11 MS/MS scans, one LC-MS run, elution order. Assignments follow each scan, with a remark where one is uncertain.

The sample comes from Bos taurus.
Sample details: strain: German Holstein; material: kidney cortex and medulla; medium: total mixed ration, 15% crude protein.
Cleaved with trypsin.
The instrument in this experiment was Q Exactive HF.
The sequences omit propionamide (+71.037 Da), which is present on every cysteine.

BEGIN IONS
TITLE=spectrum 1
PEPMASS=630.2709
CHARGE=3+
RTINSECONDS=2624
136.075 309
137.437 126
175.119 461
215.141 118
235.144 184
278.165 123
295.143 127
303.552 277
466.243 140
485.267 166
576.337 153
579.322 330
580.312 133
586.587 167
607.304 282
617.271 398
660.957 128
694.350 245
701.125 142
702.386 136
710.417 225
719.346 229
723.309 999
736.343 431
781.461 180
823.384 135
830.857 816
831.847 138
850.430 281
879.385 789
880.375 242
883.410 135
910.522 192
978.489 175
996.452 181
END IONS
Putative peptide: MPSQPDVSSDEDIQYR + a sodium ion in place of a proton (+21.982 Da) (site open)
Assignment confidence: highly likely
Ions assigned:
136.075 → immonium Y
175.119 → y1
466.243 → y3
579.322 → y4
586.587 → y15+++
617.271 → y10++
694.350 → y5
723.309 → y12++
823.384 → y6
830.857 → y14++
879.385 → y15++

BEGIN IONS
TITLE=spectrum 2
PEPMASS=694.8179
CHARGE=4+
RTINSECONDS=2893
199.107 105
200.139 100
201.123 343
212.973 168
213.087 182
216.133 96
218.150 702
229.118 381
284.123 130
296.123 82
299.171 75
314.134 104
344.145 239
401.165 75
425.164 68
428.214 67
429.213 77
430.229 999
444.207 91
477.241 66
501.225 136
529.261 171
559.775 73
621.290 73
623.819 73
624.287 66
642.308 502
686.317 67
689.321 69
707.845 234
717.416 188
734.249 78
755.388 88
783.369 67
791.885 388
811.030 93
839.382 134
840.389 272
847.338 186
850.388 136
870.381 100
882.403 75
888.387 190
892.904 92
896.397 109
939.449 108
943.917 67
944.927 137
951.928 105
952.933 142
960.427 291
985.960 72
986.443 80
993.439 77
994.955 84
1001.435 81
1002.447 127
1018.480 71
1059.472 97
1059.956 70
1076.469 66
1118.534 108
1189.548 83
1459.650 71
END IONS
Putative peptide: IDDP[+15.9949]TDSKPEDWDKPEHIPDPDAK
Assignment confidence: less likely
Next best: IDDPTDSKPEDW[+15.9949]DKPEHIPDPDAK, less likely
Positional isomers that this scan does not fully resolve.
Ions assigned, taking the likeliest candidate:
200.139 → y2-H2O
201.123 → a2
213.087 → int. PD
216.133 → int. SK
218.150 → y2
229.118 → b2
284.123 → int. PDA
344.145 → b3
425.164 → int. PDPD
428.214 → int. DSKP
430.229 → y4
477.241 → int. PEHI
559.775 → y10++
623.819 → y11++
624.287 → y6-H2O
642.308 → y6
689.321 → int. PEHIPD
755.388 → y7
870.381 → b8-H2O
888.387 → b8
896.397 → y15++
944.927 → y16++
1002.447 → b17-H2O++
1059.472 → b18-NH3++
1118.534 → y10

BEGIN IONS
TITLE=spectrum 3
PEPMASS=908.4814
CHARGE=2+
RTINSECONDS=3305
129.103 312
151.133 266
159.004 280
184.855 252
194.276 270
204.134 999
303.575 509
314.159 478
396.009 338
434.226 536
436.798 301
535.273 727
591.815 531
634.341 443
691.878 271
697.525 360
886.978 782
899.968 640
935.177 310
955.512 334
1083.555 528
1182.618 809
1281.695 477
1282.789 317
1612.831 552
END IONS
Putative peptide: not identified

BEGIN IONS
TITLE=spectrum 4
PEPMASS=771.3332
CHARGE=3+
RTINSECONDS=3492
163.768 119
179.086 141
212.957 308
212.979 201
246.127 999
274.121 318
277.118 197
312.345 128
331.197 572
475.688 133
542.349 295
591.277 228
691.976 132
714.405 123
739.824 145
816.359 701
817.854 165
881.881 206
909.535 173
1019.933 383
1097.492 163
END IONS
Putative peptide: CVFEMPN[+0.9840]ENDKLNDMEPSK
Assignment confidence: less likely
Next best: CVFEMPNEN[+0.9840]DKLNDMEPSK, less likely; CVFEMPNENDKLN[+0.9840]DMEPSK, less likely
Positional isomers that this scan does not fully resolve.
Ions assigned, taking the likeliest candidate:
246.127 → a2
274.121 → b2
277.118 → int. FE
331.197 → y3
591.277 → y5
816.359 → y14++
881.881 → y15++
1019.933 → y17++

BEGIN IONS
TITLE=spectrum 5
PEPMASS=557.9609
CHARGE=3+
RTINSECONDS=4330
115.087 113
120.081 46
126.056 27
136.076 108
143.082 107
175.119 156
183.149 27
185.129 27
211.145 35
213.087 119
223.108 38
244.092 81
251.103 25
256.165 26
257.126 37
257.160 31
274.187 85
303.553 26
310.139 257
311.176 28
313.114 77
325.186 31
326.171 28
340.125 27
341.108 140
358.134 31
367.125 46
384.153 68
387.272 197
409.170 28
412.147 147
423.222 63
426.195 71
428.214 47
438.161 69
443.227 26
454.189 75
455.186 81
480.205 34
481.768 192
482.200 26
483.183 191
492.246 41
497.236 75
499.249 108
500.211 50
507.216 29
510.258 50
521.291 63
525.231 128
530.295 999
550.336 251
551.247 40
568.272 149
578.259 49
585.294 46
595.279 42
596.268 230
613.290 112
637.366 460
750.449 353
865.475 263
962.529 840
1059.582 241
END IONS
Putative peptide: AANN[+0.9840]GALPPDLSYIVR
Assignment confidence: highly likely
Next best: AAN[+0.9840]NGALPPDLSYIVR, less likely
Positional isomers that this scan does not fully resolve.
Error: -1.1 ppm
Matched intensity: 79%
Cleavages seen: 12 of 15
Ions assigned, taking the likeliest candidate:
115.087 → a2
136.076 → immonium Y
143.082 → b2
175.119 → y1
183.149 → int. LP-CO
185.129 → int. AL
211.145 → int. LP
213.087 → int. PD
223.108 → int. SY-CO
244.092 → int. N[+0.9840]GA
251.103 → int. SY
257.126 → b3
257.160 → y2-NH3
274.187 → y2
310.139 → int. PPD
326.171 → int. PDL
358.134 → int. ANN[+0.9840]G
387.272 → y3
412.147 → b5-NH3
423.222 → int. LPPD
481.768 → y8++
482.200 → b6-H2O
483.183 → b6-NH3
500.211 → b6
510.258 → int. PPDLS
521.291 → y9-H2O++
530.295 → y9++
550.336 → y4
595.279 → b7-H2O
596.268 → b7-NH3
613.290 → b7
637.366 → y5
750.449 → y6
865.475 → y7
962.529 → y8
1059.582 → y9

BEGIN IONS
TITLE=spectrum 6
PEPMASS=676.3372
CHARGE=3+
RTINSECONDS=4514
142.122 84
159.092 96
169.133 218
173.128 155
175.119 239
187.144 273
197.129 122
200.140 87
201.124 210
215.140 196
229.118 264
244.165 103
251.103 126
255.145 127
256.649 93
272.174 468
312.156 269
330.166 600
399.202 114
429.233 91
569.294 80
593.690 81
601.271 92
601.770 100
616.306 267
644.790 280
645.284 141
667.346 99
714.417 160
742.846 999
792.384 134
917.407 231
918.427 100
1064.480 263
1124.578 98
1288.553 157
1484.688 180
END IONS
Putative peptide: LTDLVPVSHFWDQSEPR picked at isotope +1
Assignment confidence: almost certain
Matched intensity: 77%
Cleavages seen: 11 of 16
Ions assigned:
159.092 → immonium W
175.119 → y1
187.144 → a2
197.129 → b2-H2O
201.124 → int. DL-CO
215.140 → b2
229.118 → int. DL
255.145 → y2-NH3
272.174 → y2
312.156 → b3-H2O
330.166 → b3
429.233 → int. TDLV
601.271 → y9++
601.770 → y9++ M+1
616.306 → y5
644.790 → y10++
742.846 → y12++
792.384 → y13++
917.407 → y7
1064.480 → y8
1288.553 → y10
1484.688 → y12

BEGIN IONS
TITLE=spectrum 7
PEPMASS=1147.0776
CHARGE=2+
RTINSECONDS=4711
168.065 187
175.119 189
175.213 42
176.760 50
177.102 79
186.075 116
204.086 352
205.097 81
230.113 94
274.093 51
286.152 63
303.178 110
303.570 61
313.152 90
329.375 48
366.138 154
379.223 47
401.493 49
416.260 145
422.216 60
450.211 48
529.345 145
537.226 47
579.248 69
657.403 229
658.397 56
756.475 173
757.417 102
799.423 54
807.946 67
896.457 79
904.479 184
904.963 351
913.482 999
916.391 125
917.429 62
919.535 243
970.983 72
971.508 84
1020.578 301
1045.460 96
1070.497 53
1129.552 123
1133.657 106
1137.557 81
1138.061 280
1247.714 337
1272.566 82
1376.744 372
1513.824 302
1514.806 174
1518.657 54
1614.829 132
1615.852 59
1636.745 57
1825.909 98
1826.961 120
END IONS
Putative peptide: GFFDPNTHENLTYVQLLQR picked at isotope +1
Assignment confidence: almost certain
Matched intensity: 70%
Cleavages seen: 16 of 18
Ions assigned:
175.119 → y1
177.102 → a2
205.097 → b2
286.152 → y2-NH3
303.178 → y2
313.152 → int. PNT
416.260 → y3
450.211 → int. PNTH
529.345 → y4
579.248 → int. PNTHE
657.403 → y5
756.475 → y6
757.417 → y12++
799.423 → y13-NH3++
807.946 → y13++
904.479 → y15-H2O++
904.963 → y15-NH3++
913.482 → y15++
916.391 → b8
919.535 → y7
970.983 → y16++
1020.578 → y8
1133.657 → y9
1137.557 → precursor-H2O++
1138.061 → precursor-NH3++
1247.714 → y10
1272.566 → b11
1376.744 → y11
1513.824 → y12
1518.657 → b13-H2O
1614.829 → y13

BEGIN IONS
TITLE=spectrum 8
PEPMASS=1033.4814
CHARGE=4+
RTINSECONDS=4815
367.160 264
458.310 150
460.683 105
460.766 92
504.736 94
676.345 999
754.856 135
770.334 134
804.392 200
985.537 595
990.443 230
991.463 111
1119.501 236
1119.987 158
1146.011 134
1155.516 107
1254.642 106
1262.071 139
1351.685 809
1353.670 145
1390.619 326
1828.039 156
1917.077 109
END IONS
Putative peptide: RVDIDEFDENKFVDEQ[+0.9840]EEAAAAAGEPGPDPSEVDGLLR
Assignment confidence: more likely than not
Ions assigned:
458.310 → y4
676.345 → y13++
754.856 → b12++
804.392 → b13++
985.537 → y9
990.443 → b8
1119.501 → b9
1119.987 → b18++
1155.516 → b19++
1254.642 → y12
1262.071 → b22++
1351.685 → y13
1390.619 → b25++

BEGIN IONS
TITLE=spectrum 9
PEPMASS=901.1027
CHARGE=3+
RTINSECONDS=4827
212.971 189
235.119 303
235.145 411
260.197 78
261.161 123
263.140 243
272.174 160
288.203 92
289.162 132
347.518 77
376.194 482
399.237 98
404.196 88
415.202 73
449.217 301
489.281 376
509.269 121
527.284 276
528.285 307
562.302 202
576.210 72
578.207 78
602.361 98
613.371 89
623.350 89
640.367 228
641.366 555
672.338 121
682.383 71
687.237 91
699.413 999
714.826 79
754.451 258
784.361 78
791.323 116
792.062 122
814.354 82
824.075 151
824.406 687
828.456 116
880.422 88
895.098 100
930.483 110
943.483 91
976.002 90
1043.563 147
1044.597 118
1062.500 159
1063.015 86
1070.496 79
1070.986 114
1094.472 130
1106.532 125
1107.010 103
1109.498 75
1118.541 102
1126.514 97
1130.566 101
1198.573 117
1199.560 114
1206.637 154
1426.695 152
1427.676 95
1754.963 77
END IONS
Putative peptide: NDPHLCDFIETHYLNEQVEAIK picked at isotope +2
Assignment confidence: more likely than not
Ions assigned:
260.197 → y2
824.075 → y20+++
824.406 → y20+++ M+1
930.483 → y8
1043.563 → y9
1070.986 → b17++
1118.541 → y18++
1126.514 → b9
1206.637 → y10

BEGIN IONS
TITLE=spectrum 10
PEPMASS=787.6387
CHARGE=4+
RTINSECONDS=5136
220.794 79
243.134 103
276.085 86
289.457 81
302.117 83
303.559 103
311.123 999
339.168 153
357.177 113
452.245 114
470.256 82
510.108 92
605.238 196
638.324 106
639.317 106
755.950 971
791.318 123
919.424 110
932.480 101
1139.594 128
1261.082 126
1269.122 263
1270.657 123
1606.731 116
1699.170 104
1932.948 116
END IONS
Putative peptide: EINLWFKPEELIEYKPCAFDWIYE picked at isotope +1
Assignment confidence: about even
Ions assigned:
243.134 → b2
311.123 → y2
339.168 → b3-H2O
357.177 → b3
452.245 → b4-H2O
470.256 → b4
605.238 → int. PCAFD
638.324 → b5-H2O
639.317 → b5-NH3
791.318 → int. PCAFDW
1139.594 → b9-H2O
1269.122 → b20++

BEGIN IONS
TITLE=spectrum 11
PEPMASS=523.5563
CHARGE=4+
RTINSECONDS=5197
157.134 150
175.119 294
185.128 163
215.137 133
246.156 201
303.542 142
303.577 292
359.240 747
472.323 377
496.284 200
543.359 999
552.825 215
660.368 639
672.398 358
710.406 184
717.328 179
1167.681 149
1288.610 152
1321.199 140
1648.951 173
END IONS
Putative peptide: KLEEIIHQITNVEAIIAR picked at isotope +1
Assignment confidence: almost certain
Matched intensity: 76%
Cleavages seen: 9 of 17
Ions assigned:
157.134 → int. AI-CO
175.119 → y1
185.128 → int. AI
215.137 → int. IT
246.156 → y2
359.240 → y3
472.323 → y4
496.284 → b8++
543.359 → y5
552.825 → b9++
660.368 → b11++
672.398 → y6